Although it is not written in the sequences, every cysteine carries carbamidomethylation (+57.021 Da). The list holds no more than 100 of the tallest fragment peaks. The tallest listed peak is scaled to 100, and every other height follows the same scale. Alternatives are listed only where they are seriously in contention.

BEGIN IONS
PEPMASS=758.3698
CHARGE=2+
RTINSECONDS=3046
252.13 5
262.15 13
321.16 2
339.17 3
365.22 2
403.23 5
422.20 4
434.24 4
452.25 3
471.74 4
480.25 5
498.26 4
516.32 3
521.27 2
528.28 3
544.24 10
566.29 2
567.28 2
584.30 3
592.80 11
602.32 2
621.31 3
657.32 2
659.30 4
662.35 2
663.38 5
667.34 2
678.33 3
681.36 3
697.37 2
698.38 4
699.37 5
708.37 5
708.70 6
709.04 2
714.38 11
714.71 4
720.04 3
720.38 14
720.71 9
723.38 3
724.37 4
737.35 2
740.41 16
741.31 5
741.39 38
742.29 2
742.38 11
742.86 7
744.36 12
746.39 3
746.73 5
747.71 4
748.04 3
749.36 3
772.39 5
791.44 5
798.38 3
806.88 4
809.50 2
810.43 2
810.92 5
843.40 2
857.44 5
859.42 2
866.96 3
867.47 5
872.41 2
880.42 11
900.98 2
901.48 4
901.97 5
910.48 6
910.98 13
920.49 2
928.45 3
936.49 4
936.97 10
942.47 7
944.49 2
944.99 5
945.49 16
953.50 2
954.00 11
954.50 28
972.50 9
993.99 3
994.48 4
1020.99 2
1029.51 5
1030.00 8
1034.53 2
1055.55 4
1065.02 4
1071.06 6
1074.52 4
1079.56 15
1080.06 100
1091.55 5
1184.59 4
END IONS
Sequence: TNQDTVLSIYQSF
Reliability: 0.60
Explained peaks:
- y4, 544.24
- y5, 657.32
- b6, 659.30
- y6, 744.36
- b7, 772.39
- y7, 857.44
- b8, 859.42
- b9-H2O, 954.50
- b9, 972.50

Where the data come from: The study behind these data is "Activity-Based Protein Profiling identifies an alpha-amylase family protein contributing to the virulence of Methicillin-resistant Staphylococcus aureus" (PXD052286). Taxonomy: Staphylococcus aureus. Live cells labelled with biotinylated probes (2 µM) or DMSO, lysed in RIPA, streptavidin enrichment, on-bead trypsin digestion, C18 cleanup; nanoLC C18 60 min gradient, Orbitrap Exploris 480 DDA Top20; Proteome Discoverer 2.5. Experimental condition: strain: USA300 JE2; material: cells; medium: tryptic soy agar with 100 mM MgCl2; time: 24 h growth; extract: streptavidin enrichment of probe-labelled proteins. Proteins were cut into peptides with trypsin. The fragmentation method was CID.